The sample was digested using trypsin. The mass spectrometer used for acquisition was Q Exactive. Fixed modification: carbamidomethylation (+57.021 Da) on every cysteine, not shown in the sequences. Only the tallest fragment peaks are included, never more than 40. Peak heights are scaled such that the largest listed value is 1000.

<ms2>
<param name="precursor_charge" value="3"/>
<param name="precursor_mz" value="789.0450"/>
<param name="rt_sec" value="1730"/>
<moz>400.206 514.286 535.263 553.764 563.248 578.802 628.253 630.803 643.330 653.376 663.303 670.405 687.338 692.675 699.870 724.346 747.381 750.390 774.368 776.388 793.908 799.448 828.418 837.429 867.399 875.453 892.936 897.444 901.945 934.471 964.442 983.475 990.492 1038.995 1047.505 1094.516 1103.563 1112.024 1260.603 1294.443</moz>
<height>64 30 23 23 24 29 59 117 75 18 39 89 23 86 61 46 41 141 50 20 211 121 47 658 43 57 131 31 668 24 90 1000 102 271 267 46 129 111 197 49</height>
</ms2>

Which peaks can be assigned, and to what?
670.405 [y5], 799.448 [y6 +E], 514.286 [y8(2+) +ID], 578.802 [y9(2+) +E], 643.330 [y10(2+) +E], 699.870 [y11(2+) +I], 750.390 [y12(2+) +T], 793.908 [y13(2+) +S], 837.429 [y14(2+) +S], 901.945 [y15(2+) +E], 983.475 [y16(2+) +Y], 1047.505 [y17(2+) +Q], 1112.024 [y18(2+) +E], 563.248 [b5], 653.376 [y5-NH3], 897.444 [y7-NH3], 828.418 [y14-H2O(2+)], 892.936 [y15-H2O(2+)], 1038.995 [y17-NH3(2+)]

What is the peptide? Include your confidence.
#1 AAEQYESSTIEEIDEPRLER (confidence 99%)

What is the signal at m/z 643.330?
The peak at m/z 643.330 is the ion y10(2+), which here means the last 10 residues (EEIDEPRLER), charge 2+.

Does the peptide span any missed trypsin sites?
1, after R17.

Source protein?
NADPH-dependent aldehyde reductase 1, chloroplastic (ChlADR1, Q9FZ42), residues 129 to 148 (shared; other genes: 2).

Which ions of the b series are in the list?
b5.